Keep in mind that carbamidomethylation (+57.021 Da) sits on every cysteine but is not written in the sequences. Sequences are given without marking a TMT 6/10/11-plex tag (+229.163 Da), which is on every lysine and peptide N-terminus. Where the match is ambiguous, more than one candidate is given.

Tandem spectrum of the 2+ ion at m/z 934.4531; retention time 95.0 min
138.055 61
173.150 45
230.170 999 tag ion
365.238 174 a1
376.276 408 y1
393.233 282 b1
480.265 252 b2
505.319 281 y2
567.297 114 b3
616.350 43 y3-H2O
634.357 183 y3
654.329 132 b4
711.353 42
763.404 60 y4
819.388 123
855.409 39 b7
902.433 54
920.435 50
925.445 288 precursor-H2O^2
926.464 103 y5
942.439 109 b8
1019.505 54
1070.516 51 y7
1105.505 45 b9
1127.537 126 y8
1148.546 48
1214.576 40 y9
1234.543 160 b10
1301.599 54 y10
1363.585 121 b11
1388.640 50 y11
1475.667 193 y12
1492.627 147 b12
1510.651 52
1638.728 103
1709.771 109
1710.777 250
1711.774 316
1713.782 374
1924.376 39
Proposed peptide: YSSSSGGSYEEEK
Confidence: high
Modifications: only the fixed ones
Formula: C74[13C]8H124N16[15N]2O31
Mass error: +1.5 ppm
Explained intensity: 72%
Cleavages seen: 12 of 12
Species: Homo sapiens
Neutral mass: 1866.892 Da
Residues whose order the peaks leave open: none

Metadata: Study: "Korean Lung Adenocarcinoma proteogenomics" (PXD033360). Species sampled: Homo sapiens. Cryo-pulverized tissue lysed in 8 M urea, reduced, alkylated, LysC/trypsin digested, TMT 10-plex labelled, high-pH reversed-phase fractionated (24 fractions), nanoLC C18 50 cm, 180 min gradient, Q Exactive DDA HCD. Experimental condition: material: lung tissue; clinical group: never-smoker lung adenocarcinoma without EGFR or ALK alteration; extract: tryptic peptides, high-pH reversed-phase fraction, global proteome; fraction: 10. Enzyme used for proteolysis: trypsin. Measured on Q Exactive (HCD).